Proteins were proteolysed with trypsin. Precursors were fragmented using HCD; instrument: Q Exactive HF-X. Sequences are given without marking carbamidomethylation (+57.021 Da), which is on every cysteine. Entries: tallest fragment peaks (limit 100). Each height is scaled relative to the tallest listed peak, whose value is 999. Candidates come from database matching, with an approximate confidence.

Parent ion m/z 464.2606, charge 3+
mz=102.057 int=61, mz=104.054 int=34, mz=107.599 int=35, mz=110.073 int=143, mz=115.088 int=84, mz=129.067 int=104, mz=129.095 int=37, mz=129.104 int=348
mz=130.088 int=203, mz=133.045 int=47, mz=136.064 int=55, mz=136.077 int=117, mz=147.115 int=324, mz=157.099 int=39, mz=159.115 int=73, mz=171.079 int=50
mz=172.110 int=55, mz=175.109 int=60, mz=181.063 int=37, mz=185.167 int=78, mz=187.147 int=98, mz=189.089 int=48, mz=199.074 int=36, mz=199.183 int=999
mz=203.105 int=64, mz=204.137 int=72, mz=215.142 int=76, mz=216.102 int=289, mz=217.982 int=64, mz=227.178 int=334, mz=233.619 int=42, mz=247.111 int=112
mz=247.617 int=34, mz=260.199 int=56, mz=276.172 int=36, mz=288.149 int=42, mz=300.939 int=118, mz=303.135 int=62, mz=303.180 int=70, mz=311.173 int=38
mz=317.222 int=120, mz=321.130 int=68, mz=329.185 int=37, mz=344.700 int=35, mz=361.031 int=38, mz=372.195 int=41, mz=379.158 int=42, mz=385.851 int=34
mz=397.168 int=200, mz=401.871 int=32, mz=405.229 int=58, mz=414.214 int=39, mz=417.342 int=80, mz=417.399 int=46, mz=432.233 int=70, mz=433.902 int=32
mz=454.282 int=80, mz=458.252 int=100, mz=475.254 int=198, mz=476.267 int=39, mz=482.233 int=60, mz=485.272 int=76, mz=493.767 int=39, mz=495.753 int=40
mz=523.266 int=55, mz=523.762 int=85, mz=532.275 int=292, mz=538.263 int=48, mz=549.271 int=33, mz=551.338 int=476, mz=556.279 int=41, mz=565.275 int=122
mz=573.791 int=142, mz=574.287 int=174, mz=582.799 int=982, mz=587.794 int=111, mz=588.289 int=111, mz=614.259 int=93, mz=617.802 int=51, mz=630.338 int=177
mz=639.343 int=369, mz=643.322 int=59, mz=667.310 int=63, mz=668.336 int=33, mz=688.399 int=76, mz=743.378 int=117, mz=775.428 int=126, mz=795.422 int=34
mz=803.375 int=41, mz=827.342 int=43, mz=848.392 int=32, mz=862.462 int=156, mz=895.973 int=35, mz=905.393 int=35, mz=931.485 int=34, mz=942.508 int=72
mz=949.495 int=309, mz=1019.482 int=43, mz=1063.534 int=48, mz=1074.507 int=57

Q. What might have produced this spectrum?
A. ILTNSSSHPHGIK
Confidence: 99%
Close rivals: none close

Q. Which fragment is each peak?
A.
110.07  imm H
129.10  y1-H2O
130.09  y1-NH3
147.12  y1
159.12  y3(2+)
187.15  LT-CO internal
199.18  a2
215.14  LT internal
216.10  TN internal
227.18  b2
260.20  y2
276.17  y5(2+)
303.14  TNS internal
311.17  LTN-H2O internal
317.22  y3
329.19  LTN internal
344.70  y6(2+)
405.23  PHGI internal
454.28  y4
458.25  prec-H2O(3+)
475.25  y9(2+)
523.27  y10-H2O(2+)
523.76  y10-NH3(2+)
532.28  y10(2+)
551.34  y5
573.79  y11-H2O(2+)
574.29  y11-NH3(2+)
582.80  y11(2+)
630.34  y12-H2O(2+)
639.34  y12(2+)
688.40  y6
775.43  y7
862.46  y8
931.49  y9-H2O
949.50  y9
1063.53  y10

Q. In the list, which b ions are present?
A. b2.